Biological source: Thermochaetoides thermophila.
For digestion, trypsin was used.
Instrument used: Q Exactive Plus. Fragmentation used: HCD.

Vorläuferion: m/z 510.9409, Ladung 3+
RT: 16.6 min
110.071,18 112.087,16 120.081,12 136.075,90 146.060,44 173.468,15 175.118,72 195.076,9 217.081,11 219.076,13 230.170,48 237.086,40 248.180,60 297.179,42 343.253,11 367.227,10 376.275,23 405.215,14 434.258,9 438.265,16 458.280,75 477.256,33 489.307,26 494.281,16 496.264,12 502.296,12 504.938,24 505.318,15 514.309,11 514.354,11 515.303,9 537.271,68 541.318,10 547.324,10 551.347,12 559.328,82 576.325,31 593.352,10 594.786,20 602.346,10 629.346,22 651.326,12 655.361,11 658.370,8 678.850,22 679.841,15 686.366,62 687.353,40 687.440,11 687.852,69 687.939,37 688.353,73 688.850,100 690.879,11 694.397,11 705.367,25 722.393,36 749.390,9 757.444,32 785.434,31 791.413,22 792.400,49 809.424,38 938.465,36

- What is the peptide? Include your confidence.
  [TMT6plex]-LDTYSEVYRR 99%

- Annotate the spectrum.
  - 136.075: Y immonium
- 559.328: b3
- 458.280: b2
- 175.118: y1
- 537.271: y8++
- 792.400: y6-NH3
- 230.170: whole tag
- 297.179: y4++
- 809.424: b5
- 938.465: b6
- 722.393: b4
- 477.256: y3-NH3
- 576.325: y4-NH3
- 705.367: y5-NH3
- 504.938: p-H2O+++
- 791.413: b5-H2O
- 678.850: b9++
- 594.786: y9++
- 112.087: R-NH3 immonium
- 494.281: y3
- 405.215: y6++
- 343.253: b1
- 217.081: internal-DT
- 694.397: a4
- 541.318: b3-H2O
- 593.352: y4

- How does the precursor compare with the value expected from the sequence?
  Theory gives m/z 510.9420; the error is then -2.1 ppm.

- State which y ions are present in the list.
  y1, y3, y4, y6, y8 and y9.